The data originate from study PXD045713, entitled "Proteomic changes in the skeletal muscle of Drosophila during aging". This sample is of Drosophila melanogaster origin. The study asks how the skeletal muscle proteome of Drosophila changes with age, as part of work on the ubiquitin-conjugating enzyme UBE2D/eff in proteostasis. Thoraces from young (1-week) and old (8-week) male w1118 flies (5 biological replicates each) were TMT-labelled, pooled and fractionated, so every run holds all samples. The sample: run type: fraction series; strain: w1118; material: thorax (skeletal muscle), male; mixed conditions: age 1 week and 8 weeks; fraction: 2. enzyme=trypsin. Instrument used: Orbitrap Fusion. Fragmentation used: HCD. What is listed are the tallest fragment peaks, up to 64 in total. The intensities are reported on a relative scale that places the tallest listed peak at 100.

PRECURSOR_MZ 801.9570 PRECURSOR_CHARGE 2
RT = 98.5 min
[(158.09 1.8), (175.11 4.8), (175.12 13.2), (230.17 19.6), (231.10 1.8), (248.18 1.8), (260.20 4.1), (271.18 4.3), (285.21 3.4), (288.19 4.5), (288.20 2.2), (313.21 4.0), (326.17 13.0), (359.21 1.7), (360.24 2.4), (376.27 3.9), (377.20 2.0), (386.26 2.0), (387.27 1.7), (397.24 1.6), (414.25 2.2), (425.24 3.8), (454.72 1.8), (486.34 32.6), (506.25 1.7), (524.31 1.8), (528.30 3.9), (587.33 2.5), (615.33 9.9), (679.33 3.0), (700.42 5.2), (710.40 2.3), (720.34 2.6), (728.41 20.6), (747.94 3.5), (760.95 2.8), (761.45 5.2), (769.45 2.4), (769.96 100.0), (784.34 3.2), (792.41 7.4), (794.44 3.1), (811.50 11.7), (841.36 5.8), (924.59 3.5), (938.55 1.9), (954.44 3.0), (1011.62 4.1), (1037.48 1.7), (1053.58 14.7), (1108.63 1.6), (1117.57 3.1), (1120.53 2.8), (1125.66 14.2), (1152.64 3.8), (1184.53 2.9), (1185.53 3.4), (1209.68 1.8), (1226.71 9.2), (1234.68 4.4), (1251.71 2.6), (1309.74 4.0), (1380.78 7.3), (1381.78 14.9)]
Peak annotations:
y1 175.12
y2 288.20
y3 387.27
y4 486.34
y7 811.50
y8 924.59
y9 1011.62
y10 1125.66
y11 1226.71
b1 377.20
b4 679.33
b5 792.41
b8 1117.57
y1-NH3 158.09
y2-NH3 271.18
y10-NH3 1108.63
y11-NH3 1209.68
b2-CH4SO 414.25
b3-CH4SO 528.30
b4-CH4SO 615.33
b5-CH4SO 728.41
b7-CH4SO 938.55
b8-CH4SO 1053.58
b9-CH4SO 1152.64
b10-CH4SO 1251.71
parent-CH4SO²⁺ 769.96
int(PID) 326.17
int(PIDV) 425.24
int(PIDVV) 524.31
cleaved tag 230.17
Proposed peptide: [TMT6plex]-M[Oxidation]TNSLPIDVVLR [0.99]
PTMs: a TMT 6/10/11-plex tag on the N-terminus and oxidation on M1; Theoretical neutral mass: 1601.9014 Da; Error: -1.2 ppm; Intensity explained: 72%; Backbone bonds with an ion: 9 of 11; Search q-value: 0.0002; Species: Drosophila melanogaster; Precursor neutral mass: 1601.899 Da; Order not fixed by the main ion series: P6-D8